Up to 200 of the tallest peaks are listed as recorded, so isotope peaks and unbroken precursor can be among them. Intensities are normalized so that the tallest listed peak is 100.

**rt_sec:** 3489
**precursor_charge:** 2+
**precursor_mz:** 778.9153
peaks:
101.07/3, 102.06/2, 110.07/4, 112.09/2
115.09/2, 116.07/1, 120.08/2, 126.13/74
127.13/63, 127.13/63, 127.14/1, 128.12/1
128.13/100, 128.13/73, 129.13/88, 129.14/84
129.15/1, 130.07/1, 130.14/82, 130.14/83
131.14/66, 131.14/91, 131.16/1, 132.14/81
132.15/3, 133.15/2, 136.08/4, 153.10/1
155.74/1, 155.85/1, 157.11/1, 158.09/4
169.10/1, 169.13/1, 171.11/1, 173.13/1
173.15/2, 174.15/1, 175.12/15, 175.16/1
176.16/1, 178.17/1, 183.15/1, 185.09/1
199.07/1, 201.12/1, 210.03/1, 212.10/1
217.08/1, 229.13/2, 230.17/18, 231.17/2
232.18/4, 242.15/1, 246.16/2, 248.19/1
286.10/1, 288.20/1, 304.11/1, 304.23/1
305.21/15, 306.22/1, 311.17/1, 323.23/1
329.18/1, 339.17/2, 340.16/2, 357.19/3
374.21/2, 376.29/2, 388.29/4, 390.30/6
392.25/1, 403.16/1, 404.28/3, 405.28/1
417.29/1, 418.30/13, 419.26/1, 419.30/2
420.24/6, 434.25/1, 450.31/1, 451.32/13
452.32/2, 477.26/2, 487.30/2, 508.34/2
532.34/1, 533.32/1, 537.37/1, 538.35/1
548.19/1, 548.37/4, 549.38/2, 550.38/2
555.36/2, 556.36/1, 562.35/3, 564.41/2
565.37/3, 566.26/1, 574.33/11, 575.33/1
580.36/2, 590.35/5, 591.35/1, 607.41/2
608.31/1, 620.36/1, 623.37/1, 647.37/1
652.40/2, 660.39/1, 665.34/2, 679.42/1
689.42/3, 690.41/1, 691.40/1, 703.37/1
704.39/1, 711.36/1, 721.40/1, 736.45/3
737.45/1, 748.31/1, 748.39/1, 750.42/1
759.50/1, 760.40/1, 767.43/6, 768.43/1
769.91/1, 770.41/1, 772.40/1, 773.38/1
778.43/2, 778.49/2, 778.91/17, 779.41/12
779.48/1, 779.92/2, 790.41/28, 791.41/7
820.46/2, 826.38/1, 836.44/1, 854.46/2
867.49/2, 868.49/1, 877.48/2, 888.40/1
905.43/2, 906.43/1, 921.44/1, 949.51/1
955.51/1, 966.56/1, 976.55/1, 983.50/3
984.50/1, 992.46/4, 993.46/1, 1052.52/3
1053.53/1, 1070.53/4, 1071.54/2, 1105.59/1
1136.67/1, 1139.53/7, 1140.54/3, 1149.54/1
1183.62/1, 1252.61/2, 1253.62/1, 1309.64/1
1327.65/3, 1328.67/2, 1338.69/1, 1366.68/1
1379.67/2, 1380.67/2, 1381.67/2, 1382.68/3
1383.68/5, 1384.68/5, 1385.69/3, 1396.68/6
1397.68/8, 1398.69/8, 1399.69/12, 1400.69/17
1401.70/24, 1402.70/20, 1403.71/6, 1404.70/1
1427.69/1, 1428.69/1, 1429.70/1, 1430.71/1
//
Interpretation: [TMTpro]-LFSDSESIQAR
Confidence: 99%
Monoisotopic mass: 1555.8167 Da | Explained intensity: 78% | Bonds covered: 10 of 10 | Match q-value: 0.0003
Fragment annotation: 128.13: tag reporter, 131.14: tag reporter, 129.13: tag reporter, 129.14: tag reporter, 130.14: tag reporter, 130.14: tag reporter, 132.14: tag reporter, 126.13: tag reporter, 128.13: tag reporter, 131.14: tag reporter, 127.13: tag reporter, 127.13: tag reporter, 790.41: y(7)+, 778.91: parent++, 175.12: y(1)+, 305.21: whole tag, 418.30: b(1)+, 779.41: parent++ 13C, 574.33: y(5)+, 791.41: y(7)+ 13C, 1139.53: y(10)+, 390.30: a(1)+, 767.43: b(4)+, 1070.53: b(7)+, 158.09: y(1)-NH3+, 992.46: y(9)+, 565.37: b(2)+, 1052.52: b(7)-H2O+, 1140.54: y(10)+ 13C, 132.15: tag reporter, 983.50: b(6)+, 357.19: y(3)-NH3+, 101.07: immonium Q, 246.16: y(2)+, 133.15: tag reporter, 120.08: immonium F, 374.21: y(3)+, 905.43: y(8)+, 112.09: immonium R-NH3, 854.46: b(5)+, 102.06: immonium E, 419.30: b(1)+ 13C, 652.40: b(3)+, 487.30: y(4)+, 779.92: parent++ 13C2, 1071.54: b(7)+ 13C, 229.13: y(2)-NH3+, 768.43: b(4)+ 13C, 575.33: y(5)+ 13C, 127.14: tag reporter, 772.40: y(7)-H2O+, 703.37: y(6)+, 306.22: whole tag 13C, 1053.53: b(7)-H2O+ 13C, 888.40: y(8)-NH3+, 955.51: a(6)+, 769.91: parent-H2O++, 286.10: SES-H2O internal, 993.46: y(9)+ 13C, 329.18: SIQ internal, 304.11: SES internal, 157.11: y(1)-H2O+, 984.50: b(6)+ 13C, 906.43: y(8)+ 13C, 770.41: parent-H2O++ 13C, 1183.62: b(8)+, 836.44: b(5)-H2O+, 311.17: SIQ-H2O internal, 773.38: y(7)-NH3+, 537.37: a(2)+
Further peaks fit a co-eluting peptide: [TMTpro]-DGIVMGVEK[TMTpro], 2+, precursor 778.46. Ions: 451.32: y(1)+, 477.26: b(2)+, 580.36: y(2)+, 590.35: b(3)+, 689.42: b(4)+, 736.45: y(4)+, 820.46: b(5)+, 867.49: y(5)+, 877.48: b(6)+, 966.56: y(6)+, 976.55: b(7)+, 1105.59: b(8)+, 1136.67: y(8)+

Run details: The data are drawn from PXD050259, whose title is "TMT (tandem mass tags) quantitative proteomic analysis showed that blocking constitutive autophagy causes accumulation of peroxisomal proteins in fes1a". The sample originates from Arabidopsis thaliana. Sample conditions: material: seedlings; medium: MS solid medium. Enzyme: trypsin. Recorded with HCD fragmentation (instrument: Q Exactive HF).